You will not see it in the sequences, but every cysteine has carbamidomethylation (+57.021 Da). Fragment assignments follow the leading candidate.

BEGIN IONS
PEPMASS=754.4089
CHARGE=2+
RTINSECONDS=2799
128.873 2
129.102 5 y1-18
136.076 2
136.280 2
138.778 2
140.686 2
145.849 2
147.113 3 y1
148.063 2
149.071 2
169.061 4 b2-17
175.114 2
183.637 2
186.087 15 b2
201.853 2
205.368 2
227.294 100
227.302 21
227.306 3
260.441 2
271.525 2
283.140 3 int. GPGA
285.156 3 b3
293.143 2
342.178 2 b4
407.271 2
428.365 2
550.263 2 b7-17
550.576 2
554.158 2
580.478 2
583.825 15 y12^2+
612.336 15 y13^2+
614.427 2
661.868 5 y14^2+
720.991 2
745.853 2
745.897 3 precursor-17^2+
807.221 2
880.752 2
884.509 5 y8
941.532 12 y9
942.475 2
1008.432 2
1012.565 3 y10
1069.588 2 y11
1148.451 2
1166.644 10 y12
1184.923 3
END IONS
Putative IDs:
* GQVGPGAGPLELEGVK 99%
Mods: none
Calculated mass: 1506.8042 Da
Matched intensity: 36%
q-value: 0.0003
Neutral mass: 1506.803 Da

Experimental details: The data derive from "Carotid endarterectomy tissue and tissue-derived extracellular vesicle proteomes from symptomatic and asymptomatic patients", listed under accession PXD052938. The sample derives from Homo sapiens. Digestion protease: trypsin. Spectra were acquired by HCD fragmentation; the instrument was Orbitrap Exploris 480.